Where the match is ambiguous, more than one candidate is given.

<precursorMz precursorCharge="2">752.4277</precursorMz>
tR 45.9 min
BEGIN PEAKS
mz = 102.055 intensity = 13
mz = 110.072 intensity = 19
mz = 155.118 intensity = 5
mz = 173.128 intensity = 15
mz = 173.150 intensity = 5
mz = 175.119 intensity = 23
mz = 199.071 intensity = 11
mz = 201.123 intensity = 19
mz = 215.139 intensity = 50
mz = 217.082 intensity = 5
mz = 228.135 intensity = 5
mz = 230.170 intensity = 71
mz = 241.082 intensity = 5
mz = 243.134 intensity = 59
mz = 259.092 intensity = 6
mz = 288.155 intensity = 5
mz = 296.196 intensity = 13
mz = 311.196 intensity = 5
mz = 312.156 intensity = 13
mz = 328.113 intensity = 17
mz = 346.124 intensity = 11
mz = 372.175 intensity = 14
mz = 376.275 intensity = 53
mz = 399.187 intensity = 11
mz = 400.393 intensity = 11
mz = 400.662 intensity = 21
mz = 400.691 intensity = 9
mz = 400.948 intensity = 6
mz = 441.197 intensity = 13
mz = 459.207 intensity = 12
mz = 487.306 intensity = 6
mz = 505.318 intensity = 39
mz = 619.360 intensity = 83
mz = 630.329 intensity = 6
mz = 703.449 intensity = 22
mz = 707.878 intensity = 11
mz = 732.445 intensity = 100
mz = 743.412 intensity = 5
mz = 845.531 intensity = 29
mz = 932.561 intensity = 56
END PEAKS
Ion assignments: y1 +K(+229.16) 376.275; y2 +E 505.318; y3 +N 619.360; y4 +I 732.445; y5 +I 845.531; y6 +S 932.561; b2 +LE 243.134; b3 +E 372.175; b4 +S 459.207; y2-H2O 487.306; b4-H2O 441.197; a2 215.139; int SL-CO 173.128; int ES-H2O 199.071; int SL 201.123; int ES 217.082; int IN 228.135; int EE-H2O 241.082; int EE 259.092; int SLS 288.155; int EES-H2O 328.113; int EES 346.124; Imm-E 102.055; cleaved tag 230.170
Best candidate: LEESLSIINEK(+229.16) [99%]
PTMs: a TMT 6/10/11-plex tag on K11; Molecular formula: C63[13C]4H115N14[15N]O23; Calculated mass: 1502.8395 Da; Precursor mass error: +0.9 ppm; Backbone bonds with an ion: 9 of 10; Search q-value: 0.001; From protein: Protein phosphatase 1 regulatory subunit 21 (Ppp1r21, F1LYZ8); Protein positions: 215-225; Precursor neutral mass: 1502.841 Da; Residues the ladder does not order: L1-E2

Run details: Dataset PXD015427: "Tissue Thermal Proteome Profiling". In terms of species, the sample is from Rattus norvegicus. The protease used was trypsin. The fragmentation method was HCD, and the measurements were made on Q Exactive.